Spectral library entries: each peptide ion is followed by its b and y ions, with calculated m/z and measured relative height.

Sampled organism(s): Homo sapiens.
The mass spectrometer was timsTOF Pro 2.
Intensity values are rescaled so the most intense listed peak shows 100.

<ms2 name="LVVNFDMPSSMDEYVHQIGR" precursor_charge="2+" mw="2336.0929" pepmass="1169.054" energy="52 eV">
<mz>232.140 610.342 688.366 709.410 819.407 1116.543 1518.701</mz>
<i>93.9 74.5 80.6 36.7 57.1 100.0 68.4</i>
<assignment>"y2" "y5" "b6" "y6" "b7" "y9" "y13"</assignment>
</ms2>

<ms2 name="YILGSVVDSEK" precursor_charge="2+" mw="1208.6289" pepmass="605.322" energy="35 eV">
<mz>277.155 363.187 390.239 447.260 577.283 676.351 763.383 820.405 933.489 934.488 1046.573</mz>
<i>65.6 45.6 37.8 19.3 20.5 13.5 68.0 58.7 80.3 100.0 16.2</i>
<assignment>"b2" "y3" "b3" "b4" "y5" "y6" "y7" "y8" "y9" "b9" "y10"</assignment>
</ms2>

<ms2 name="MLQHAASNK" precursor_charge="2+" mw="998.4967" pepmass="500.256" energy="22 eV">
<mz>348.188 373.190 490.262 510.249 581.286 627.321 652.324 739.356 755.379 853.398 868.464</mz>
<i>31.9 61.0 86.4 46.8 58.0 71.9 42.4 71.9 100.0 33.6 35.3</i>
<assignment>"y3" "b3" "y5" "b4" "b5" "y6" "b6" "b7" "y7" "b8" "y8"</assignment>
</ms2>

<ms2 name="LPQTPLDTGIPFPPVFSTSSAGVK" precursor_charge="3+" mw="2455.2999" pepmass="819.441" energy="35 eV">
<mz>440.250 537.303 540.290 588.817 649.352 710.877 736.384 866.462 883.452 923.483 1036.567 1079.573 1133.620 1176.626 1280.688 1420.747</mz>
<i>16.9 6.5 43.3 100.0 24.6 23.7 68.0 29.1 37.7 28.2 27.9 28.8 19.9 10.4 14.2 15.7</i>
<assignment>"b4" "b5" "y11(2+)" "y12(2+)" "y7" "y14(2+)" "y8" "b8" "y9" "b9" "b10" "y11" "b11" "y12" "b12" "y14"</assignment>
</ms2>

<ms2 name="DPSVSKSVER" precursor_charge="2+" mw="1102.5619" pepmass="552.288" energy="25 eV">
<mz>300.119 614.314 618.357 804.457 891.489 929.457 988.542</mz>
<i>98.7 43.1 75.4 85.8 100.0 62.1 47.9</i>
<assignment>"b3" "b6" "y5" "y7" "y8" "b9" "y9"</assignment>
</ms2>

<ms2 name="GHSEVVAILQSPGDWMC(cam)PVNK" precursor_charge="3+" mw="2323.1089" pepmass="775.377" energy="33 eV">
<mz>397.214 411.162 453.756 457.277 510.231 517.785 561.301 602.268 609.299 609.828 617.308 645.784 680.336 709.813 748.348 766.355 788.891 793.420 906.504 934.427 934.427 957.484 1022.006 1034.563 1065.522 1106.476 1121.595 1203.529 1290.561 1418.619 1531.703</mz>
<i>41.8 43.2 48.6 28.9 26.5 38.1 49.0 100.0 18.7 32.3 81.6 47.9 59.9 54.1 7.5 37.1 4.8 71.1 41.2 29.9 17.0 26.5 25.2 15.3 44.2 28.2 41.8 39.1 28.9 23.5 8.2</i>
<assignment>"b8(2+)" "b4" "b9(2+)" "y4" "b5" "b10(2+)" "b11(2+)" "y10(2+)" "b6" "b12(2+)" "y5" "y11(2+)" "b7" "y12(2+)" "y6" "y13(2+)" "b15(2+)" "b8" "b9" "b17(2+)" "y7" "y17(2+)" "y18(2+)" "b10" "y19(2+)" "y9" "b11" "y10" "y11" "y12" "y13"</assignment>
</ms2>

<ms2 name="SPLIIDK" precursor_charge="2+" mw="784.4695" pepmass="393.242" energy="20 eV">
<mz>262.140 298.176 375.224 411.260 488.308 524.344 639.371</mz>
<i>12.9 40.5 19.1 17.0 100.0 1.4 15.2</i>
<assignment>"y2" "b3" "y3" "b4" "y4" "b5" "b6"</assignment>
</ms2>

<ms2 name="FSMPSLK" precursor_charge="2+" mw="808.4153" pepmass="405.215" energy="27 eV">
<mz>260.197 347.229 444.282 575.322 662.354</mz>
<i>35.8 27.0 100.0 20.8 66.6</i>
<assignment>"y2" "y3" "y4" "y5" "y6"</assignment>
</ms2>

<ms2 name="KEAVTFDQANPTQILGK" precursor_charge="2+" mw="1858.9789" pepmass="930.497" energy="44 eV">
<mz>258.145 317.218 428.250 430.302 529.298 558.361 676.366 756.461 791.393 870.504 919.452 941.541 990.489 1069.600 1104.532 1184.627 1302.632 1432.743 1602.849</mz>
<i>86.5 67.5 92.0 71.4 65.9 67.5 52.4 58.0 87.3 31.0 43.7 100.0 69.0 61.9 84.1 36.5 27.0 72.2 7.1</i>
<assignment>"b2" "y3" "b4" "y4" "b5" "y5" "b6" "y7" "b7" "y8" "b8" "y9" "b9" "y10" "b10" "y11" "b12" "y13" "y15"</assignment>
</ms2>

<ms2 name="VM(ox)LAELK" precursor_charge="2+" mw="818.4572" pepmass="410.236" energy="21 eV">
<mz>260.197 360.195 389.239 431.232 460.277 560.275 673.359</mz>
<i>15.5 27.5 28.5 15.9 100.0 15.8 21.7</i>
<assignment>"y2" "b3" "y3" "b4" "y4" "b5" "b6"</assignment>
</ms2>

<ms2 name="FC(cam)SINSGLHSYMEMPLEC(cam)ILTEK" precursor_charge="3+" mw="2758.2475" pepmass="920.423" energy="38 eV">
<mz>308.106 377.203 395.138 551.794 617.315 622.265 633.782 763.402 763.824 829.344 879.403 892.444 998.934 1005.529 1016.462 1069.502 1102.581 1103.494 1126.523 1183.065 1192.033 1226.581 1233.622 1242.557 1266.557 1306.597 1307.078 1362.664 1397.598 1657.681</mz>
<i>28.3 49.5 31.3 87.9 77.8 10.8 32.0 15.1 52.2 37.7 26.6 34.0 42.4 27.3 21.2 19.9 19.9 23.2 100.0 34.0 31.0 31.0 9.4 26.6 19.2 31.3 24.9 11.1 10.4 12.5</i>
<assignment>"b2" "y3" "b3" "y9(2+)" "y10(2+)" "b5" "b11(2+)" "y6" "b13(2+)" "b14(2+)" "b8" "y7" "b17(2+)" "y8" "b9" "y18(2+)" "y9" "b10" "y19(2+)" "y20(2+)" "b20(2+)" "y21(2+)" "y10" "b21(2+)" "b11" "y22(2+)" "b22(2+)" "y11" "b12" "b14"</assignment>
</ms2>

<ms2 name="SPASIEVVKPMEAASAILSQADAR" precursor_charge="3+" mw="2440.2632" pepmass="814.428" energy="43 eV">
<mz>246.156 256.129 343.161 361.183 432.220 456.245 456.263 516.278 560.279 570.310 585.288 634.831 647.311 670.350 684.356 705.869 717.356 749.385 760.395 765.883 783.425 784.903 829.930 873.479 879.464 911.520 928.999 944.516 993.520 1008.572 1031.548 1050.062 1093.578 1102.585 1129.096 1173.622 1268.656 1302.665 1339.693 1410.730 1433.705 1530.758 1568.799</mz>
<i>11.2 25.9 33.6 11.3 21.4 26.0 6.4 32.0 40.7 18.4 28.6 15.2 47.8 17.9 9.0 34.9 13.1 10.6 100.0 12.8 16.6 13.5 7.1 52.2 24.7 8.2 13.3 35.1 17.9 6.7 58.9 13.8 11.5 8.2 10.8 6.8 3.9 4.5 9.5 6.4 9.9 10.2 4.6</i>
<assignment>"y2" "b3" "b4" "y3" "y4" "b5" "b9(2+)" "y10(2+)" "y5" "b11(2+)" "b6" "b12(2+)" "y6" "b13(2+)" "b7" "b14(2+)" "y14(2+)" "b15(2+)" "y7" "y15(2+)" "b8" "b16(2+)" "y16(2+)" "y8" "y17(2+)" "b9" "y18(2+)" "y9" "y19(2+)" "b10" "y10" "y20(2+)" "y21(2+)" "y11" "y22(2+)" "y12" "b12" "y13" "b13" "b14" "y14" "y15" "b16"</assignment>
</ms2>

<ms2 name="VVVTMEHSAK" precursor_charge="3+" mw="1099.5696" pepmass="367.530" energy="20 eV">
<mz>442.241 451.724 571.283 702.324 803.372 902.440</mz>
<i>65.8 100.0 38.6 32.9 41.1 47.1</i>
<assignment>"y4" "y8(2+)" "y5" "y6" "y7" "y8"</assignment>
</ms2>

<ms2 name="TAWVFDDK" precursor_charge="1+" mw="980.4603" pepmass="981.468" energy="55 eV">
<mz>262.140 359.171 377.167 458.240 524.235 605.308 623.304 720.335 809.383 835.362 880.420</mz>
<i>37.0 100.0 98.7 89.0 55.9 48.0 49.3 41.6 57.1 16.2 22.7</i>
<assignment>"y2" "b3" "y3" "b4" "y4" "b5" "y5" "b6" "y6" "b7" "y7"</assignment>
</ms2>